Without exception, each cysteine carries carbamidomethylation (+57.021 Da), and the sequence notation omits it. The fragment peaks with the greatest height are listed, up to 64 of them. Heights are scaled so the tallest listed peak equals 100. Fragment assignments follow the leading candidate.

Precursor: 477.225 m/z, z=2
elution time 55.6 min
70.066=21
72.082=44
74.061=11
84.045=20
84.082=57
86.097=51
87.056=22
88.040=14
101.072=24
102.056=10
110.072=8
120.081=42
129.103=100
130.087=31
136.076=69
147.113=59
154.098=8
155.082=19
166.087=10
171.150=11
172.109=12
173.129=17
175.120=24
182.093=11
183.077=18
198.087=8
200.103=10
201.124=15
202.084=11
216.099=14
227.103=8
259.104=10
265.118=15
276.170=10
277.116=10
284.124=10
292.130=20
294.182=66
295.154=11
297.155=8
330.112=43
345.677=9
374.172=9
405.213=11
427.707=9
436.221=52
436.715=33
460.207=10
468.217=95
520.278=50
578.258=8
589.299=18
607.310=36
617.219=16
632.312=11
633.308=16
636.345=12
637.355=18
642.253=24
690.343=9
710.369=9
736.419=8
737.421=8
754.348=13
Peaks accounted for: 147.113 [y1] | 294.182 [y2] | 520.278 [y4] | 607.310 [y5] | 754.348 [y6] | 200.103 [b2] | 129.103 [y1-18] | 130.087 [y1-17] | 276.170 [y2-18] | 405.213 [y3-18] | 589.299 [y5-18] | 295.154 [y5-18(2+)] | 690.343 [y6-64] | 182.093 [b2-18] | 183.077 [b2-17] | 330.112 [b3-17] | 642.253 [b6-18] | 101.072 [a1] | 172.109 [a2] | 468.217 [prec-18(2+)] | 227.103 [internal PE] | 374.172 [internal PEF] | 70.066 [immonium P] | 84.045 [immonium E-18] | 84.082 [immonium K-17] | 102.056 [immonium E] | 120.081 [immonium F]
Ranked matches:
#1 QAM[+15.9949]SPEFK	0.99
Theoretical neutral mass: 952.4324 Da
Explained intensity: 56%
Backbone bonds with an ion: 5 of 7
Protein match: Serine hydroxymethyltransferase, mitochondrial (SHM1, P37292)
Position in protein: 325-332
Protein's organism: Saccharomyces cerevisiae
Residues whose order the peaks leave open: Q1-A2, P5-E6

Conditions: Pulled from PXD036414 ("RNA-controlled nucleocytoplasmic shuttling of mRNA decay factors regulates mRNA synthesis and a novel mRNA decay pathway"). This sample is of Saccharomyces cerevisiae origin. Sample details: treatment: anti-FLAG pull-down (bait Xrn1-FLAG); extract: SDS-PAGE in-gel tryptic digest. Digestion: trypsin. Setup: Q Exactive, HCD.